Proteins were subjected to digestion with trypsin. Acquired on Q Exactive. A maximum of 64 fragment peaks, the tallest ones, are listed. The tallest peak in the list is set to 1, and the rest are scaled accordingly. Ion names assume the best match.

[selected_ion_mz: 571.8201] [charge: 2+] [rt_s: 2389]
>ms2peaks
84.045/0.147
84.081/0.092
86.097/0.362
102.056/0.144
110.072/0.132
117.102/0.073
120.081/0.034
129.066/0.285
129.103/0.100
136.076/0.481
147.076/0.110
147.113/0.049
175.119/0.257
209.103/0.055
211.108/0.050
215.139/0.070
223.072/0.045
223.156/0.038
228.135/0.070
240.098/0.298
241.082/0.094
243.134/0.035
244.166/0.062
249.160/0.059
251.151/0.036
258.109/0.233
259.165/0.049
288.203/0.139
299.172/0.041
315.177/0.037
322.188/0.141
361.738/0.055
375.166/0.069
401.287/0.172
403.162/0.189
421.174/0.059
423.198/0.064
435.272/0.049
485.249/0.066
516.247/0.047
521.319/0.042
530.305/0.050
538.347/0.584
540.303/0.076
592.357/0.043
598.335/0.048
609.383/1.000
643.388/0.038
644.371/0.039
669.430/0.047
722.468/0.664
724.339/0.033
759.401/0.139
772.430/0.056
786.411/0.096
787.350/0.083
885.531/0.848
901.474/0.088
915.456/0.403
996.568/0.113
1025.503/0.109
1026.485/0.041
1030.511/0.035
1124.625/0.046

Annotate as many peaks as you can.
175.119 = y1+ +R, 288.203 = y2+ +I, 401.287 = y3+ +I, 538.347 = y4+ +H, 609.383 = y5+ +A, 722.468 = y6+ +L, 361.738 = y6++, 885.531 = y7+ +Y, 258.109 = b2+ +EQ, 421.174 = b3+ +Y, 521.319 = y4-NH3+, 592.357 = y5-NH3+, 996.568 = y8-NH3+, 240.098 = b2-H2O+, 241.082 = b2-NH3+, 403.162 = b3-H2O+, 516.247 = b4-H2O+, 724.339 = b6-H2O+, 102.056 = a1+, 209.103 = AH internal, 223.156 = HI-CO internal, 251.151 = HI internal, 322.188 = LAH internal, 435.272 = LAHI internal, 485.249 = YLAH internal, 84.045 = Imm-E-H2O, 86.097 = Imm-L/I, 110.072 = Imm-H, 136.076 = Imm-Y

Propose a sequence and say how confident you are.
EQYLAHIIR [almost certain]